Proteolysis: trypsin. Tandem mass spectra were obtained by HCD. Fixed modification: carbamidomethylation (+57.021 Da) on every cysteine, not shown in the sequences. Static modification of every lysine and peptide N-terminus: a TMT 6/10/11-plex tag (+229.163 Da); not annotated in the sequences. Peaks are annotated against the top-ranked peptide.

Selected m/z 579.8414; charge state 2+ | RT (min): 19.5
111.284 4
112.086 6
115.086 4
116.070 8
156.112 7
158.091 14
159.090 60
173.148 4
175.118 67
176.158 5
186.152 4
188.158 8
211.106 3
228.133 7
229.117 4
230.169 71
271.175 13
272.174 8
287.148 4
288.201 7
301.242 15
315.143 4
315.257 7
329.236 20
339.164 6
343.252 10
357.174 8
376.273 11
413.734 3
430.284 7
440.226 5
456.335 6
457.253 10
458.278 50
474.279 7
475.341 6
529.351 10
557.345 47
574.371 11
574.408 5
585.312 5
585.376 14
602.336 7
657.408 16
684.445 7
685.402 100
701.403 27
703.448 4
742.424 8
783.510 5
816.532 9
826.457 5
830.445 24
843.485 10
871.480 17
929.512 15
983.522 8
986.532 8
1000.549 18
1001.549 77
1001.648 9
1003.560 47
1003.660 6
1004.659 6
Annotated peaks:
| m/z | ion |
|---|---|
| 112.09 | imm R-NH3 |
| 158.09 | y1-NH3 |
| 159.09 | imm W |
| 175.12 | y1 |
| 211.11 | EV-H2O internal |
| 228.13 | VQ internal |
| 229.12 | EV internal |
| 230.17 | tag ion |
| 271.18 | y2-NH3 |
| 287.15 | QW-CO internal |
| 288.20 | y2 |
| 301.24 | a1 |
| 315.14 | QW internal |
| 329.24 | b1 |
| 339.16 | EVQ-H2O internal |
| 357.17 | EVQ internal |
| 430.28 | a2 |
| 457.25 | y3-NH3 |
| 458.28 | b2 |
| 474.28 | y3 |
| 529.35 | a3 |
| 557.35 | b3 |
| 585.31 | y4-NH3 |
| 602.34 | y4 |
| 657.41 | a4 |
| 685.40 | b4 |
| 701.40 | y5 |
| 830.45 | y6 |
| 843.49 | a5 |
| 871.48 | b5 |
Matches: {"VEVQWLR": "confident, 99%"}
Mass error: -6.7 ppm | Explained intensity: 64% | Bond coverage: 6 of 6 | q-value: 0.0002 | Order not shown by the fragments: none